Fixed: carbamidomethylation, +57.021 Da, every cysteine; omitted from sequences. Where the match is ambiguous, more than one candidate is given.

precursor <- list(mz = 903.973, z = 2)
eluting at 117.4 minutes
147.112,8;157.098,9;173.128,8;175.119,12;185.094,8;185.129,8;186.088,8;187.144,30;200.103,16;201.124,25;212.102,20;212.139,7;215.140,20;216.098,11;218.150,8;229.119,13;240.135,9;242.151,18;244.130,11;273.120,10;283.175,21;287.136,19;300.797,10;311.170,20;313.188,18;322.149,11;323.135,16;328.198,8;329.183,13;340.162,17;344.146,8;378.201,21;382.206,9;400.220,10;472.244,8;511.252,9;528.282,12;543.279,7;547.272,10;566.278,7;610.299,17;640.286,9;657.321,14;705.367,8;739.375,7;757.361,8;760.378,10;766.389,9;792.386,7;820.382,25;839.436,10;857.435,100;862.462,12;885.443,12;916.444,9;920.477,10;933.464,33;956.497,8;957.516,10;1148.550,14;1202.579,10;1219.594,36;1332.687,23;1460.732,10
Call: DLDKANYLSQALQAGTV (prob. 0.90)
Mods: none; Elemental formula: C78H127N21O28; Theoretical neutral mass: 1805.9159 Da; Cleavage: one end was not made by the enzyme
Marked peaks: 229.12 is b2 | 344.15 is b3 | 472.24 is b4 | 543.28 is b5 | 657.32 is b6 | 820.38 is b7 | 933.46 is b8 | 1148.55 is b10 | 1219.59 is b11 | 610.30 is b11++ | 1332.69 is b12 | 1460.73 is b13 | 766.39 is b14++ | 329.18 is y4-H2O | 857.44 is y9-NH3 | 640.29 is b6-NH3 | 916.44 is b8-NH3 | 566.28 is b10-NH3++ | 1202.58 is b11-NH3 | 201.12 is a2 | 792.39 is a7 | 185.13 is internal-AL | 186.09 is internal-AN | 200.10 is internal-QA | 216.10 is internal-SQ | 242.15 is internal-LQ | 244.13 is internal-DK | 287.14 is internal-SQA | 313.19 is internal-QAL | 400.22 is internal-LSQA

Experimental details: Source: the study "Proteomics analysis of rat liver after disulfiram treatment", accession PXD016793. Derived from Rattus norvegicus. Experimental condition: strain: Sprague-Dawley; material: liver; treatment: none (standard diet alone); dose: 0 mg/kg body weight; medium: standard diet; time: 12 weeks. Protein digestion was performed with trypsin. Acquired on Q Exactive with HCD.